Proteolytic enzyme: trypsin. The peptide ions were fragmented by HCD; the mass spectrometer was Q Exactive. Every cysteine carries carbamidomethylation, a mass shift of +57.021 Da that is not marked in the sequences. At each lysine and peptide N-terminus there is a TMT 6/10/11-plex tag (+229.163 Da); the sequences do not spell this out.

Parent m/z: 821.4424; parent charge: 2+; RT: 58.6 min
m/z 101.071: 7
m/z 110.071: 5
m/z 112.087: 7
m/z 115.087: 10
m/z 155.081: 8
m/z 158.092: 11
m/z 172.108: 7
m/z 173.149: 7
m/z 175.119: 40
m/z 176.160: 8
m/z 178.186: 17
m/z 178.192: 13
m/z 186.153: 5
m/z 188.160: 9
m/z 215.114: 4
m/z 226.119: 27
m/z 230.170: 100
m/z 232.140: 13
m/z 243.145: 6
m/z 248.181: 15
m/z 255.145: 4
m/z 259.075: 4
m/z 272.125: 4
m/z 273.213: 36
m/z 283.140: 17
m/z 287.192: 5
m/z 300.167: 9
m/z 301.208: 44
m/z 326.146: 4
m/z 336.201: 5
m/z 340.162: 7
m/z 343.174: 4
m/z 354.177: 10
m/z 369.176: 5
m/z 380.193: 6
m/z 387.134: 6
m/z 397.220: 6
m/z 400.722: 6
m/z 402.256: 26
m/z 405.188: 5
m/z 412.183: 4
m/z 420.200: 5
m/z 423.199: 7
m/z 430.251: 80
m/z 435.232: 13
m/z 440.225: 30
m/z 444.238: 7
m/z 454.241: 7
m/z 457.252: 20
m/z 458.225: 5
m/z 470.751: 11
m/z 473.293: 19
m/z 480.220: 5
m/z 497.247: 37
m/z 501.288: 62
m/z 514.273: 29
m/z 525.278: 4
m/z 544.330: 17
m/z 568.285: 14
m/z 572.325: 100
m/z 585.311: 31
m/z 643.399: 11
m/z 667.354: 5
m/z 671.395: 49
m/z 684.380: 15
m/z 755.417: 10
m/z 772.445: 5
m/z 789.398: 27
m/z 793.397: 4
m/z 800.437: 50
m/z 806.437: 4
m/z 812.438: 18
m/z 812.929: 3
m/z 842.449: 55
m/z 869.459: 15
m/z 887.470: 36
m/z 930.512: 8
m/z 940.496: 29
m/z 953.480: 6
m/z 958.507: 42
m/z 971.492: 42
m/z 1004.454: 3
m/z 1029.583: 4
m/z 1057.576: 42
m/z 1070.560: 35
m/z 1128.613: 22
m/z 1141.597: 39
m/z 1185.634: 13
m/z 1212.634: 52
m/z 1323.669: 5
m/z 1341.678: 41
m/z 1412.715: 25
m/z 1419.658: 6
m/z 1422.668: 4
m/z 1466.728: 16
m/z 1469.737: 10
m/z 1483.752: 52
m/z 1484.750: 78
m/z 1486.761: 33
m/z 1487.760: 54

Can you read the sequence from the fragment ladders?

Neutral precursor mass: 1640.870 Da, from m/z 821.4424 at charge 2+.

The y ladder begins at 19.018 (water plus a proton) and is read from the C-terminus:
y1 175.119: +156.101 = R
y2 232.140: +57.021 = G
y4 457.252: +225.112 = possibly P + Q (order not shown)
y5 514.273: +57.021 = G
y6 585.311: +71.038 = A
y7 684.380: +99.069 = V
y8 755.417: +71.037 = A
y9 842.449: +87.032 = S
y10 971.492: +129.043 = E
y11 1070.560: +99.068 = V
y12 1141.597: +71.037 = A
y13 1212.634: +71.037 = A
y14 1341.678: +129.044 = E
Remaining mass between the last y ion and MH+: 300.20 = A with the terminal +229.16

In the b series, reading runs from the N-terminus and begins at a proton (1.007):
b1 301.208: +300.201 = A with the terminal +229.16
b2 430.251: +129.043 = E
b3 501.288: +71.037 = A
b4 572.325: +71.037 = A
b5 671.395: +99.070 = V
b6 800.437: +129.042 = E
b7 887.470: +87.033 = S
b8 958.507: +71.037 = A
b9 1057.576: +99.069 = V
b10 1128.613: +71.037 = A
b11 1185.634: +57.021 = G

The steps fix AEAAVESAVAG<gap 225.112>GR, where a mass stands for residues that they leave open.

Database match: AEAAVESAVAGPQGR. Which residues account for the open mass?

Gap 225.112 -> PQ (225.111)
The peptide's calculated mass is 1640.868 Da.

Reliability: 0.99
Fragment ions: 101.071 -> imm Q; 112.087 -> imm R-NH3; 155.081 -> int. GP; 158.092 -> y1-NH3; 175.119 -> y1; 215.114 -> y2-NH3; 226.119 -> int. PQ; 230.170 -> tag ion; 232.140 -> y2; 272.125 -> int. EAA; 273.213 -> a1; 283.140 -> int. GPQ; 301.208 -> b1; 340.162 -> int. GPQG; 343.174 -> y3-NH3; 354.177 -> int. AGPQ; 402.256 -> a2; 430.251 -> b2; 440.225 -> y4-NH3; 457.252 -> y4; 473.293 -> a3; 497.247 -> y5-NH3; 501.288 -> b3; 514.273 -> y5; 544.330 -> a4; 568.285 -> y6-NH3; 572.325 -> b4; 585.311 -> y6; 643.399 -> a5; 667.354 -> y7-NH3; 671.395 -> b5; 684.380 -> y7; 755.417 -> y8; 772.445 -> a6; 800.437 -> b6; 812.438 -> prec-H2O 2+; 812.929 -> prec-NH3 2+; 842.449 -> y9; 869.459 -> b7-H2O; 887.470 -> b7; 930.512 -> a8; 940.496 -> b8-H2O; 953.480 -> y10-H2O; 958.507 -> b8; 971.492 -> y10; 1029.583 -> a9; 1057.576 -> b9; 1070.560 -> y11; 1128.613 -> b10; 1141.597 -> y12; 1185.634 -> b11; 1212.634 -> y13; 1323.669 -> y14-H2O; 1341.678 -> y14